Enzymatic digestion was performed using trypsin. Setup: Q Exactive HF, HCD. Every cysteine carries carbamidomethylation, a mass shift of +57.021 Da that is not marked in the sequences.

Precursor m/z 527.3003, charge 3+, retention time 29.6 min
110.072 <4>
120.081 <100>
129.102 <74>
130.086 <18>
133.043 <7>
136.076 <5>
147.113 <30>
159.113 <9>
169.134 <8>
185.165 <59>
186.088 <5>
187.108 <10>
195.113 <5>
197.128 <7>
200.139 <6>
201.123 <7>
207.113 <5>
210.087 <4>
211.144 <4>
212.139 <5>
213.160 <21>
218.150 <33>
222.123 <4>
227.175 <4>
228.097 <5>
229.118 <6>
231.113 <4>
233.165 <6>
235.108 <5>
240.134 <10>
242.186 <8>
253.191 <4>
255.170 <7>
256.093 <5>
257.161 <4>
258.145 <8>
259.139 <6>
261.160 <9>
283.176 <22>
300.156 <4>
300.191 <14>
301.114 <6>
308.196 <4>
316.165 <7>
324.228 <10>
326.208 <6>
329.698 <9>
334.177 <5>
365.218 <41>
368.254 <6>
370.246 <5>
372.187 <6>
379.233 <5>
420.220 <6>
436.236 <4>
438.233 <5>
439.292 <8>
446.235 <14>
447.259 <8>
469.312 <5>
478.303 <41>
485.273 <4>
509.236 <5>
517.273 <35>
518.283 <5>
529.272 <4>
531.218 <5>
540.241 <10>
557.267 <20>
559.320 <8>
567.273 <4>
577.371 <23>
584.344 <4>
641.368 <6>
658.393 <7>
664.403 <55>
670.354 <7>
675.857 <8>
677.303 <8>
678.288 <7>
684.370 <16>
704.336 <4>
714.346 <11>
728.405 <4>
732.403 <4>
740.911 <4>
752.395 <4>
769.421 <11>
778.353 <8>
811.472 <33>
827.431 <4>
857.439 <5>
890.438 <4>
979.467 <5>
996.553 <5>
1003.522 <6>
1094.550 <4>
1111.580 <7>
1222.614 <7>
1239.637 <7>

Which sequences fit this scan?
VLKQDGQFSVLFAK 0.99

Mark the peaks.
120.08 = Imm-F, 129.10 = y1-H2O, 130.09 = y1-NH3, 147.11 = y1, 159.11 = internal-SV-CO, 185.17 = a2, 186.09 = internal-GQ, 187.11 = internal-SV, 200.14 = y2-H2O, 201.12 = y2-NH3, 207.11 = internal-FS-CO, 213.16 = b2, 218.15 = y2, 233.17 = internal-LF-CO, 235.11 = internal-FS, 242.19 = internal-LK, 257.16 = internal-KQ, 261.16 = internal-LF, 300.19 = internal-SVL, 301.11 = internal-QDG, 316.17 = internal-FSV-H2O, 324.23 = b3-NH3, 334.18 = internal-FSV, 365.22 = y3, 370.25 = internal-LKQ, 372.19 = internal-KQD, 447.26 = internal-FSVL, 469.31 = b4, 478.30 = y4, 485.27 = internal-LKQD, 577.37 = y5, 584.34 = b5, 641.37 = b6, 664.40 = y6, 675.86 = y12-NH3^2+, 684.37 = y12^2+, 732.40 = y13-NH3^2+, 740.91 = y13^2+, 752.40 = b7-NH3, 769.42 = b7, 811.47 = y7, 996.55 = y9, 1003.52 = b9, 1094.55 = y10-NH3, 1111.58 = y10, 1222.61 = y11-NH3, 1239.64 = y11